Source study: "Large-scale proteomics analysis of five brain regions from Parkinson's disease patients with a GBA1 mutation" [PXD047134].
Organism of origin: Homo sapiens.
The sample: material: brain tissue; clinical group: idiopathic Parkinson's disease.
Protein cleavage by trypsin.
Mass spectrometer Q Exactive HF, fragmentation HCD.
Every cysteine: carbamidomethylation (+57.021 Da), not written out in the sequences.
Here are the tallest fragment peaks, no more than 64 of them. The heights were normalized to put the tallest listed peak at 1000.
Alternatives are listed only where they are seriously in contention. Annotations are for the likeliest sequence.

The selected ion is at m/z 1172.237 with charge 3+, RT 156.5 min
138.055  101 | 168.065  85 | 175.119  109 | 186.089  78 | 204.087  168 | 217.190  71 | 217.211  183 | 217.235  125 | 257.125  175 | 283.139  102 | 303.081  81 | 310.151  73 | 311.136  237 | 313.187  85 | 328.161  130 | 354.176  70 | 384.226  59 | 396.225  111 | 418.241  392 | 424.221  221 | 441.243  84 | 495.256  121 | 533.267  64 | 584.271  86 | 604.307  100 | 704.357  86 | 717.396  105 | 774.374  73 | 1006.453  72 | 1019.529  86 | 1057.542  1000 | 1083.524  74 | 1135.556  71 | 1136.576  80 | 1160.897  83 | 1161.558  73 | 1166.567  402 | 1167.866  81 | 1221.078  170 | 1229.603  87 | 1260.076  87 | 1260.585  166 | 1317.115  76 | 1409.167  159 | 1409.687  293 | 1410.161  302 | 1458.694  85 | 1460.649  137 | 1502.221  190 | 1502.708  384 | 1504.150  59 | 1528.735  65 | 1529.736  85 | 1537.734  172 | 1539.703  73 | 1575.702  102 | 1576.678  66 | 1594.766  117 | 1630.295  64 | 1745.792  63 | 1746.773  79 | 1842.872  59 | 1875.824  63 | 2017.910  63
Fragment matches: 175.12 is y1+ +R, 418.24 is y4+ +GSV, 533.27 is y5+ +D, 604.31 is y6+ +A, 717.40 is y7+ +L, 1057.54 is y10+ +PGW, 1460.65 is y13+ +QCD, 1575.70 is y14+ +D, 1745.79 is y16+ +GL, 1006.45 is y18++ +HE, 1260.08 is y22++, 1409.17 is y25++ +GQL, 1458.69 is y26++ +V, 1502.22 is y27++ +S, 1537.73 is y28++ +A, 186.09 is b2+ +QG, 257.13 is b3+ +A, 328.16 is b4+ +A, 441.24 is b5+ +L, 1229.60 is b23++, 1528.74 is y28-H2O++, 310.15 is b4-H2O+, 311.14 is b4-NH3+, 424.22 is b5-NH3+, 495.26 is b6-NH3+, 1019.53 is b20-NH3++, 1083.52 is b21-NH3++, 1221.08 is b23-NH3++, 1166.57 is prec-NH3+++, 313.19 is internal-GAAL, 1260.59 is y22++ isotope
Candidates, best first:
- QGAALASVGQLHLAWHEGLDQCDPGWLADGSVR (confidence 0.99)
Chemical formula: C153H232N46O48S
Calculated monoisotopic mass: 3513.6848 Da
Matched intensity: 59%
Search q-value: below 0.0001
Protein match: Neurocan core protein (NCAN, O14594)
Precursor neutral mass: 3513.689 Da
Residues the ladder does not order: Q1-G2, G9-L11, H12-W15, H16-E17, G18-L19, Q21-D23, P24-W26, G30-V32